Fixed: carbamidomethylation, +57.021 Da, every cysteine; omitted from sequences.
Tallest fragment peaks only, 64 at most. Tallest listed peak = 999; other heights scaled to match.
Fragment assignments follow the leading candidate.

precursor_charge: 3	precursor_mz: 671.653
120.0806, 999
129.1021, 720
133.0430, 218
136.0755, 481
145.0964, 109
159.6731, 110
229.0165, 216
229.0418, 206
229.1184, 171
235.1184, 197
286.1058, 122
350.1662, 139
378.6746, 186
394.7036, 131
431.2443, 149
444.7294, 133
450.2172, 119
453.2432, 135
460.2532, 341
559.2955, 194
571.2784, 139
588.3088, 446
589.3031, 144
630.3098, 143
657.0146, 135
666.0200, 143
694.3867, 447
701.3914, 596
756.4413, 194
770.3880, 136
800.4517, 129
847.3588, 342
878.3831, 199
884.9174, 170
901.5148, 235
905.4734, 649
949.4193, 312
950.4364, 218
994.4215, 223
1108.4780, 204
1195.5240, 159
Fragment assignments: y6+ 694.3867; y8+ +PN 905.4734; y8++ 453.2432; b5+ 630.3098; b7+ +CG 847.3588; b8+ +F 994.4215; b9+ +N 1108.4780; y2-NH3+ 229.1184; y8-NH3++ 444.7294; internal PNPHL 559.2955; imm. F 120.0806; imm. C(cam) 133.0430
Interpretation: KVCNQCGFNPNPHLTQV (confidence 90%)
Modified residues: only the fixed ones
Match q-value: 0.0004
Organism: Homo sapiens
Precursor neutral mass: 2011.937 Da
Looks chimeric with: KSSGAGSTSDAYTVIQVGRE, charge 3, m/z 671.67; its peaks: y4+ 460.2532; y5+ 588.3088; y6+ 701.3914; b10+ 878.3831; y8+ 901.5148; b11+ 949.4193

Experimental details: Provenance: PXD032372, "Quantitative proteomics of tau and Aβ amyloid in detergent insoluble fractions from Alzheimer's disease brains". Source species: Homo sapiens. Experimental condition: material: frontal cortex; clinical group: Alzheimer's disease. Proteolysis: Lys-N. MS2 spectra: HCD, acquired on Orbitrap Eclipse.